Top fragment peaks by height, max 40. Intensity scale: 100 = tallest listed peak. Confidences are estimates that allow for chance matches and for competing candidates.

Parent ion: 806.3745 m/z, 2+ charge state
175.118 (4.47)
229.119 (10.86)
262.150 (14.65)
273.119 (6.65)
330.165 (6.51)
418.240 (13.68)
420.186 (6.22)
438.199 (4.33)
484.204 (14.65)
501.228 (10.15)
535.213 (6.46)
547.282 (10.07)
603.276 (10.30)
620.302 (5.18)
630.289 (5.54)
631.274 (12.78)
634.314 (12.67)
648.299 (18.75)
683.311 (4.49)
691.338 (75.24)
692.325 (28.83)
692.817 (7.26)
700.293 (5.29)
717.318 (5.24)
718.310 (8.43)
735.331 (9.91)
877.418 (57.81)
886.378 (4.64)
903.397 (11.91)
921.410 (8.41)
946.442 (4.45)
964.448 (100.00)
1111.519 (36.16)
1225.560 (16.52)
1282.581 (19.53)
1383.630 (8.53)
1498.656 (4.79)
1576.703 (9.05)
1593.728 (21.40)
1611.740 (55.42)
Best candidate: LDTGNFSWGSEGVSR, 95%
Modifications: none
Molecular formula: C69H102N20O25
Precursor error: +1.2 ppm
Share of listed intensity explained: 90%
Cleavages seen: 13 of 14
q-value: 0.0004
Precursor neutral mass: 1610.734 Da
Residues whose order the peaks leave open: G12-V13
Explained peaks: 175.118 y1, 262.150 y2, 418.240 y4, 547.282 y5, 634.314 y6, 691.338 y7, 877.418 y8, 964.448 y9, 1111.519 y10, 1225.560 y11, 1282.581 y12, 1383.630 y13, 692.325 y13²⁺, 1498.656 y14, 229.119 b2, 330.165 b3, 501.228 b5, 648.299 b6, 735.331 b7, 921.410 b8, 946.442 y9-H2O, 683.311 y13-H2O²⁺, 484.204 b5-NH3, 630.289 b6-H2O, 631.274 b6-NH3, 717.318 b7-H2O, 718.310 b7-NH3, 903.397 b8-H2O, 620.302 a6, 1611.740 precursor, 273.119 internal TGN, 420.186 internal TGNF

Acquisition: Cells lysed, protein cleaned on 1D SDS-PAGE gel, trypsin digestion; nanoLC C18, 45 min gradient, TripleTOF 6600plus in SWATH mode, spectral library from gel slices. Sample conditions: organism: Schwanniomyces etchellsii; strain: CECT 11406; material: yeast cells. The protease used was trypsin. Acquired on TripleTOF 6600+.